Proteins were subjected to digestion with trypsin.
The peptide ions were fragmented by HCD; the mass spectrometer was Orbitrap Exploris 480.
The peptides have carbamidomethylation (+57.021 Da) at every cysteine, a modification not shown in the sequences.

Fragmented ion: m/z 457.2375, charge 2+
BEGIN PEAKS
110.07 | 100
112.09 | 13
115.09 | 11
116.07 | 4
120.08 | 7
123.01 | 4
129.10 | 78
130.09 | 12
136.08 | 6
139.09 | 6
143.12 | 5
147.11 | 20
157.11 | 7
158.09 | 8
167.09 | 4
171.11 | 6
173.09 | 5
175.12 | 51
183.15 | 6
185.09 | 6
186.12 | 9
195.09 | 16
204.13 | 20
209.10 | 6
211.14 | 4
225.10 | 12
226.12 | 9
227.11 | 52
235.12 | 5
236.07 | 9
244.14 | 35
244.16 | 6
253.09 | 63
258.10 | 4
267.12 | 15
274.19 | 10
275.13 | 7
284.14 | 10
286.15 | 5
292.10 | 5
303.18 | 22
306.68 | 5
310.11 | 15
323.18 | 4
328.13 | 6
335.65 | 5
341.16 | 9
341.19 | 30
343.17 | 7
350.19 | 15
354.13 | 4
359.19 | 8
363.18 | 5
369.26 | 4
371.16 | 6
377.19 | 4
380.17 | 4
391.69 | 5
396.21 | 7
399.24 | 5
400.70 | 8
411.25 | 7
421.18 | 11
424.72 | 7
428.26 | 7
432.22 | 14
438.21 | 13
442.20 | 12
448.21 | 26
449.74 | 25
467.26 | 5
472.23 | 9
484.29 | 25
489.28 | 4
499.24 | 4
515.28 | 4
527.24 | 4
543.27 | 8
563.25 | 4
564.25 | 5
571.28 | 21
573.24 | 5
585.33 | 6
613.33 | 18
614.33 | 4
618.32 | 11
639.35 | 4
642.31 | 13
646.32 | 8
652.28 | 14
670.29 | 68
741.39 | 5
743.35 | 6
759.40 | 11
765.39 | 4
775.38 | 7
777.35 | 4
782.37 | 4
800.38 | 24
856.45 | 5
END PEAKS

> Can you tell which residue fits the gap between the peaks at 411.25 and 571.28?
Taking the difference yields 160.03, in agreement with cysteine (C) with carbamidomethylation, residue mass 160.03.

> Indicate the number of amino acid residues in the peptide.
8 residues long.

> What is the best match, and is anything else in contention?
LGTACHVR [very strong, 99%]

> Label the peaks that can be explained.
ion	m/z
immonium H	110.07
y1	175.12
y7	800.38
y4	571.28
immonium R-NH3	112.09
y5	642.31
y2	274.19
y1-NH3	158.09
y7++	400.70
y3	411.25
y1-H2O	157.11
b2	171.11
a3	244.16
y7-H2O++	391.69
y6-H2O++	363.18
a2	143.12
y7-H2O	782.37

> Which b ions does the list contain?
b2.

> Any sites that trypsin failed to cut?
None.

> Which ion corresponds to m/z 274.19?
m/z 274.19, ion y2, the last 2 residues (VR), charge 1+.

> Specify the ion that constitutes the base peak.
The peak at m/z 110.07 comes from immonium H, that is, the immonium ion of histidine.